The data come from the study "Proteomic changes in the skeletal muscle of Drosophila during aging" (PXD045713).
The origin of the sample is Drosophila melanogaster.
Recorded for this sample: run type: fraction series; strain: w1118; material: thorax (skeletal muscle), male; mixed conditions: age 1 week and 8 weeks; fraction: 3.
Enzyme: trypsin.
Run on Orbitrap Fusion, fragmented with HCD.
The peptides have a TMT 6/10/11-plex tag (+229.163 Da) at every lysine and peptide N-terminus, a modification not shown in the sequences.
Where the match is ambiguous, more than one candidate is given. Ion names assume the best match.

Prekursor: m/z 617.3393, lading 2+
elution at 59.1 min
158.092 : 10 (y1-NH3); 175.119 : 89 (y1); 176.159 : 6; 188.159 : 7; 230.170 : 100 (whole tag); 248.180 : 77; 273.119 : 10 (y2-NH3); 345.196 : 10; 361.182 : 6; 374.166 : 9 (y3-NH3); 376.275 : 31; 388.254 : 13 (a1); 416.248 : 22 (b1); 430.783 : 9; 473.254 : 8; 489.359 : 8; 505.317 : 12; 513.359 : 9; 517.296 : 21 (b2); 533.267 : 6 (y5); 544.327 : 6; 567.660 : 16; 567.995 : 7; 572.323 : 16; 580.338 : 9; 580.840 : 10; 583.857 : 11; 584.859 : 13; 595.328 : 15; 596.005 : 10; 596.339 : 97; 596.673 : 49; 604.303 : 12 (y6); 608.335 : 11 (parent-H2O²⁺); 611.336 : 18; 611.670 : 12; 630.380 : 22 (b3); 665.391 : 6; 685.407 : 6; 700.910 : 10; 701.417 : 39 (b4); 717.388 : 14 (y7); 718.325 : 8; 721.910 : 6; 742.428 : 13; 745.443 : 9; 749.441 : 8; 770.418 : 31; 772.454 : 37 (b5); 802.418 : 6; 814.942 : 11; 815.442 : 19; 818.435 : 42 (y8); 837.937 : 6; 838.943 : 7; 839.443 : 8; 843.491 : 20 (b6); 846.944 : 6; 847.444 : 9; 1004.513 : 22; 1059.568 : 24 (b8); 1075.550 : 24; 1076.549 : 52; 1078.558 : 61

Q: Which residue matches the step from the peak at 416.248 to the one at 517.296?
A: The spacing comes out at 101.048. That corresponds to threonine (T), residue mass 101.048.

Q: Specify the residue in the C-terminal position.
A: The residue is arginine (R).

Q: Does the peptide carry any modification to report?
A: No, nothing to report.

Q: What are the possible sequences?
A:
1. WTLAAATDR	almost certain

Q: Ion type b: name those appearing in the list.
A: b1, b2, b3, b4, b5, b6 and b8.